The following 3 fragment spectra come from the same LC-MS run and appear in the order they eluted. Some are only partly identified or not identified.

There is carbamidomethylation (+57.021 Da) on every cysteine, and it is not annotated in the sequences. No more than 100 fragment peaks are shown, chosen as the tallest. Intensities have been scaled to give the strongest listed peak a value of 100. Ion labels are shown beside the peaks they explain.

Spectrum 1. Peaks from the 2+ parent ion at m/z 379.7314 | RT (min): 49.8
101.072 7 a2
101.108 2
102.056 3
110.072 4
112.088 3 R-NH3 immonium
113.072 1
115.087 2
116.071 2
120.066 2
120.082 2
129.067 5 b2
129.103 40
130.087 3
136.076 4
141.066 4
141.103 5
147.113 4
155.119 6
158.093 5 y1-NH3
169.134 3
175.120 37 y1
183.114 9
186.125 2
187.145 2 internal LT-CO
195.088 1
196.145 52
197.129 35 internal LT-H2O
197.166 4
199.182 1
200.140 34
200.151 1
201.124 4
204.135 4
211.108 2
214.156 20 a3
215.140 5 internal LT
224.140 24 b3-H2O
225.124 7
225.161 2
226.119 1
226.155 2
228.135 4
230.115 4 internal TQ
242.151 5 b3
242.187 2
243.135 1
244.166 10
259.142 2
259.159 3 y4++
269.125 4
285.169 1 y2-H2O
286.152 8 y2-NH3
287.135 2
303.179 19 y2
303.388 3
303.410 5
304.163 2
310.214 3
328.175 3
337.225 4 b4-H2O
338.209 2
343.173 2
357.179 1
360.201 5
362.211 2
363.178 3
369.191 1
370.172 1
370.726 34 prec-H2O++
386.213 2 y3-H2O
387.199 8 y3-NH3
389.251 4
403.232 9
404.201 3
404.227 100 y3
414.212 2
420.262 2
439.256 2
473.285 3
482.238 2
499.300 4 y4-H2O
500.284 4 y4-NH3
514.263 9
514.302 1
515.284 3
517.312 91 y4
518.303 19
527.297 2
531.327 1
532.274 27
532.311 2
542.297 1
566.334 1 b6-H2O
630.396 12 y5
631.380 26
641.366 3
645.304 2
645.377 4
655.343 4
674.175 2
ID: AGILTQR
ID confidence: leaning, 65%
Other contenders: LGALTQR, doubtful, 5%; other, doubtful, 30%
Another sequence also explains some of the peaks.

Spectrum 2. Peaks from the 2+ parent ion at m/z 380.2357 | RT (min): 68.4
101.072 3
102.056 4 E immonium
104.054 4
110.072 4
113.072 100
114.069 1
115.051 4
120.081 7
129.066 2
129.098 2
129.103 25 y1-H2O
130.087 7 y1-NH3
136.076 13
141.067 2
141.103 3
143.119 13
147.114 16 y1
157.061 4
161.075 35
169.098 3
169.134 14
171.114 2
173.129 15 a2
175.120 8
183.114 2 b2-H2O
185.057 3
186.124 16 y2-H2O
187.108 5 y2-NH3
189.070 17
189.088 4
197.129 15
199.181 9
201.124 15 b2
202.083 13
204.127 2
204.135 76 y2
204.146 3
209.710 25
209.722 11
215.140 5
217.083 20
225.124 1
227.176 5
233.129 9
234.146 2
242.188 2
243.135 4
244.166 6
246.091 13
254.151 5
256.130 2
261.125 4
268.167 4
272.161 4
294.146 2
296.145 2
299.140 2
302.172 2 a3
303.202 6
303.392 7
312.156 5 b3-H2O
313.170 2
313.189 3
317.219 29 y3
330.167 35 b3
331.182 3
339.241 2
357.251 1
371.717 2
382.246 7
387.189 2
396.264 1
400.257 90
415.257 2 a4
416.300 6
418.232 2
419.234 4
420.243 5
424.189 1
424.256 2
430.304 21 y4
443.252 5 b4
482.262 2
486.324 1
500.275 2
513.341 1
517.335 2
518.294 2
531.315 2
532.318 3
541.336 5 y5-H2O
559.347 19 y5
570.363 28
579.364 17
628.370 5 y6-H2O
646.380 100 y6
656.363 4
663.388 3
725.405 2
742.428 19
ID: ISELLGK
ID confidence: fairly confident, 95%
Cleavages seen: 6 of 6

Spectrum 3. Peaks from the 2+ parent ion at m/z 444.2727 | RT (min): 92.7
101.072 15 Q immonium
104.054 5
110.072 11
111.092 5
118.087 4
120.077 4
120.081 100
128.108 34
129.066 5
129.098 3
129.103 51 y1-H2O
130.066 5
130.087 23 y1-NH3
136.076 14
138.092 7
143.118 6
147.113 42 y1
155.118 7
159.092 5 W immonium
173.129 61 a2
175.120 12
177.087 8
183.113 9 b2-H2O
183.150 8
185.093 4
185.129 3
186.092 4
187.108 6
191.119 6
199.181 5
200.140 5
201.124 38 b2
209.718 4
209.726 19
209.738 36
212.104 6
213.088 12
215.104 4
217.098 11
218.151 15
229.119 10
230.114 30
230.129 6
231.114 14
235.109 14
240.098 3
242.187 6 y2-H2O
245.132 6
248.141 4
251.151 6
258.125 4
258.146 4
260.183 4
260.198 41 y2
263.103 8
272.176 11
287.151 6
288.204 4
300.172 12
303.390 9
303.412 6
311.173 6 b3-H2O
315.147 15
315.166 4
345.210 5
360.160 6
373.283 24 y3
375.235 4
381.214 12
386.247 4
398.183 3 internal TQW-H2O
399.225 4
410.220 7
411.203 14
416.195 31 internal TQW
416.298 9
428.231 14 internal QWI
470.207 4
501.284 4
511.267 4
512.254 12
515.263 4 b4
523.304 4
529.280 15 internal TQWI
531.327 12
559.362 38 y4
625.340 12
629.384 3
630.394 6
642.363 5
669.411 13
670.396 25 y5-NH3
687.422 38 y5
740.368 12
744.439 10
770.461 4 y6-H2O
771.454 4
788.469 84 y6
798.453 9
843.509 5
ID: VTQWILK
ID confidence: fairly confident, 95%
Cleavages seen: 6 of 6

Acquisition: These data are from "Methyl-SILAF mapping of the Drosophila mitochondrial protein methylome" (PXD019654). Biological source: Drosophila melanogaster. Enzyme used for proteolysis: trypsin. Fragmentation by HCD.